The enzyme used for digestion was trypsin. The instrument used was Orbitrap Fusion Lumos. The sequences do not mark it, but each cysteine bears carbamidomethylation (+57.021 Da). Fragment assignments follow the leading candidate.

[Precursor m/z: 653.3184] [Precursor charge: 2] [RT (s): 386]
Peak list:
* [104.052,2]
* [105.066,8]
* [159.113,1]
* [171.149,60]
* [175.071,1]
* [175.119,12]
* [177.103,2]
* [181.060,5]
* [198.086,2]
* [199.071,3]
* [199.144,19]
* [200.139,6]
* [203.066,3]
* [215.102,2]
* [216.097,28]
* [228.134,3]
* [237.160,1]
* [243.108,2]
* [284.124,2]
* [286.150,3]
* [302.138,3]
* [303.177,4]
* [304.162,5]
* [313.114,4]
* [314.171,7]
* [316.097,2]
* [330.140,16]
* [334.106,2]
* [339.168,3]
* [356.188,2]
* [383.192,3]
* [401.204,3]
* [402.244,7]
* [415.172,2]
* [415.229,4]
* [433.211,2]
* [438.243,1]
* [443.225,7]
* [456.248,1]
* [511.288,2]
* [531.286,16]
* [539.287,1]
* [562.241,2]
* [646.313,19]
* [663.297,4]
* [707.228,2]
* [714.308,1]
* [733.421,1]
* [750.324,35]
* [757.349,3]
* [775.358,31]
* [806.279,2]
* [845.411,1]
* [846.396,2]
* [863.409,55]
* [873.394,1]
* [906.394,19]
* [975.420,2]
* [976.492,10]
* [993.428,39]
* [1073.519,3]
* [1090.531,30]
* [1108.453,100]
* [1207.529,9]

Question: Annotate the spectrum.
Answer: y1 +R = 175.12, y2 +E = 304.16, y4 +EE = 562.24, y5 +T = 663.30, y6 +S = 750.32, y7 +L = 863.41, y8 +I = 976.49, y9 +N = 1090.53, b2 +SQ = 216.10, b3 +N = 330.14, b4 +I = 443.23, y2-H2O = 286.15, y9-NH3 = 1073.52, b2-H2O = 198.09, b2-NH3 = 199.07, b3-NH3 = 313.11, b5-NH3 = 539.29, a4 = 415.23

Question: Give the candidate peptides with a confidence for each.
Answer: {"SQNILSTEEER": 0.99}

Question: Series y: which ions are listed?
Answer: y1, y2, y4, y5, y6, y7, y8 and y9.

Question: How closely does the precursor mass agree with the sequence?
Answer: Referenced to the computed m/z of 653.3177, the error is +1.1 ppm.

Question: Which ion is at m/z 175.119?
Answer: For m/z 175.119, the assignment is y1: the last residue (R), charge 1+.

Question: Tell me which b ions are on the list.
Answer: b2, b3 and b4.